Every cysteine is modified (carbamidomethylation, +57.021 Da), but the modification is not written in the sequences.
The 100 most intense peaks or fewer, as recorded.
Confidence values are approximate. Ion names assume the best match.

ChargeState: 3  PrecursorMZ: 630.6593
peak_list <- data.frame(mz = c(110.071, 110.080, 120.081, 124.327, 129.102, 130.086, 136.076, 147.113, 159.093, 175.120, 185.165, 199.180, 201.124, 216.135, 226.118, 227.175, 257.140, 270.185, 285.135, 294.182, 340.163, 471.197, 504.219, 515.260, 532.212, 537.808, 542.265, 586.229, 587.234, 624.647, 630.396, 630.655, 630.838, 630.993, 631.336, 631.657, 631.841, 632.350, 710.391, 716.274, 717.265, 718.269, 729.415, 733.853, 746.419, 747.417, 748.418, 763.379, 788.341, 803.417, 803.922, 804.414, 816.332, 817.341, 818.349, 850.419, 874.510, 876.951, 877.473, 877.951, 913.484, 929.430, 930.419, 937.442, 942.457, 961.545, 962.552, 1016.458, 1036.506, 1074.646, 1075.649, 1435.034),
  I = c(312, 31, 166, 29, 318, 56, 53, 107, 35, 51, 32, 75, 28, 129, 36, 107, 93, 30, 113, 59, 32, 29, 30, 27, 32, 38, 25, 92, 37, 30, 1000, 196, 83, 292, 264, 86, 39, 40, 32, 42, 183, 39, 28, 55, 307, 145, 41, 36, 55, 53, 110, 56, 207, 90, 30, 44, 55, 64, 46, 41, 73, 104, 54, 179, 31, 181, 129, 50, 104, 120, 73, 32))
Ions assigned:
129.102  y1-H2O
110.071  imm H
746.419  y6
630.993  precursor 3+ isotope
816.332  b7
630.655  precursor 3+
717.265  b6
961.545  y8
120.081  imm F
747.417  y6 isotope
216.135  internal SK
962.552  y8 isotope
1074.646  y9
285.135  b2
147.113  y1
929.430  b8
257.140  a2
586.229  b5
817.341  b7 isotope
1075.649  y9 isotope
876.951  y15 2+
294.182  y2
130.086  y1-NH3
874.510  y7
733.853  b13-NH3 2+
788.341  a7
803.417  y14 2+
1016.458  b9
748.418  y6 2nd isotope
632.350  y5-NH3
718.269  b6 isotope
587.234  b5 isotope
226.118  internal PQ
340.163  internal PQN
710.391  y12 2+
624.647  precursor-H2O 3+
818.349  b7 2nd isotope
471.197  b4
201.124  internal IS
Match: HFGEN[Deamidated]MVISKPQNLFK
Reliability: almost certain
Mods: deamidation on N5
Elemental formula: C86H132N22O24S
Error: +2.9 ppm
Share of listed intensity explained: 59%
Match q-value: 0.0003
Protein's organism: Mus musculus
Order not shown by the fragments: G3-E4, P11-L14

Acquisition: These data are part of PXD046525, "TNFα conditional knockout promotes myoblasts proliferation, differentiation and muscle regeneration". The origin of the sample is Mus musculus. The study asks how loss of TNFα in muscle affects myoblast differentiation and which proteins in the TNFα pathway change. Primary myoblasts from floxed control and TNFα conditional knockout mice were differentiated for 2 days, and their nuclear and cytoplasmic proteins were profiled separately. Sample details: material: primary myoblasts; genotype: floxed control (Tnf flox); time: 2 days differentiation; extract: nuclear protein fraction. Protease: trypsin. Which instrument and fragmentation? Orbitrap Exploris 480 and HCD.